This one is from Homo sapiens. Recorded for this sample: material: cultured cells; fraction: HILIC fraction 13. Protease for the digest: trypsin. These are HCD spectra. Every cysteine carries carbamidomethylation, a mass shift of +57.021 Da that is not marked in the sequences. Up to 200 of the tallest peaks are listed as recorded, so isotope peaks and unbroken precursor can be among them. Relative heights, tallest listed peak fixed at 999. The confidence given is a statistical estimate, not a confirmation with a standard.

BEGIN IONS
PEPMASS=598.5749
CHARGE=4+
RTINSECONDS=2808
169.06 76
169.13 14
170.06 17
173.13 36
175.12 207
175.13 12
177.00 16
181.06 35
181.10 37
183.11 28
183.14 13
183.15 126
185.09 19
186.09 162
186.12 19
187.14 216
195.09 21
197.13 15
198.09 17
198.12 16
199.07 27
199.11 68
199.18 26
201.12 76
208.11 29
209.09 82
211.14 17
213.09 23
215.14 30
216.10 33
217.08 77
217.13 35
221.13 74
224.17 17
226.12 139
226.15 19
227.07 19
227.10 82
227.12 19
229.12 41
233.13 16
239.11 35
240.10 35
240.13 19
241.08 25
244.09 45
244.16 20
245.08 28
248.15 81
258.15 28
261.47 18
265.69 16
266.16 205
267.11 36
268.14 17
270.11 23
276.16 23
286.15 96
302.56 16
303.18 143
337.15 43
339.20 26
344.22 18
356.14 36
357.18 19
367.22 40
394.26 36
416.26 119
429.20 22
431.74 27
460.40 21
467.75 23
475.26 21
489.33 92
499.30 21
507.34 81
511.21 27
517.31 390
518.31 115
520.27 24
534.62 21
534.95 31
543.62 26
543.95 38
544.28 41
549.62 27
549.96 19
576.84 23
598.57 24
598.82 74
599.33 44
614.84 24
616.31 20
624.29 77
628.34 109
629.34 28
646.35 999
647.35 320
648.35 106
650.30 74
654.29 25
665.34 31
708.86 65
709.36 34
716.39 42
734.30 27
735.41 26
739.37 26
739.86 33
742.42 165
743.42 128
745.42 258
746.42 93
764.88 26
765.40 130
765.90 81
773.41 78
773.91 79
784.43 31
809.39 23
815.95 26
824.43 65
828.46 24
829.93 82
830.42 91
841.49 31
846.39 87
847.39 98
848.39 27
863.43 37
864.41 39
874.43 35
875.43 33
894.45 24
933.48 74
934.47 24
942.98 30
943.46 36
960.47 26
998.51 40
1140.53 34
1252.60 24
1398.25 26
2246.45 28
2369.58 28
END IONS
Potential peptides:
- HKKLPEELGRDQNTVETLQR (99%)
PTMs: none
Molecular formula: C101H171N33O34
Calculated monoisotopic mass: 2390.2666 Da
Precursor mass error: +1.6 ppm
Intensity explained: 60%
Organism: Homo sapiens
Order not fixed by the main ion series: H1-K2, G9-Q12
Labelled peaks:
173.13: TV-CO internal
175.12: y1
183.11: TV-H2O internal
183.15: LP-CO internal
187.14: TL-CO internal
197.13: TL-H2O internal
198.09: NT-H2O internal
199.11: PE-CO internal
201.12: TV internal
209.09: PE-H2O internal
211.14: LP internal
215.14: TL internal
216.10: NT internal
227.10: PE internal
229.12: VE internal
244.09: DQ internal
248.15: b2-H2O
266.16: b2
286.15: y2-NH3
303.18: y2
356.14: PEE internal
367.22: b6++
394.26: b3
416.26: y3
429.20: EELG internal
431.74: b7++
489.33: b4-H2O
499.30: y4-H2O
507.34: b4
517.31: y4
518.31: y4 isotope
549.62: b14+++
549.96: b14+++ isotope
598.57: parent++++
628.34: y5-H2O
629.34: y5-H2O isotope
646.35: y5
647.35: y5 isotope
648.35: y5 2nd isotope
708.86: y12++
716.39: b12++
745.42: y6
746.42: y6 isotope
765.40: y13++
765.90: y13++ isotope
773.41: b13++
773.91: b13++ isotope
828.46: y7-H2O
829.93: y14++
894.45: y15++
942.98: y16++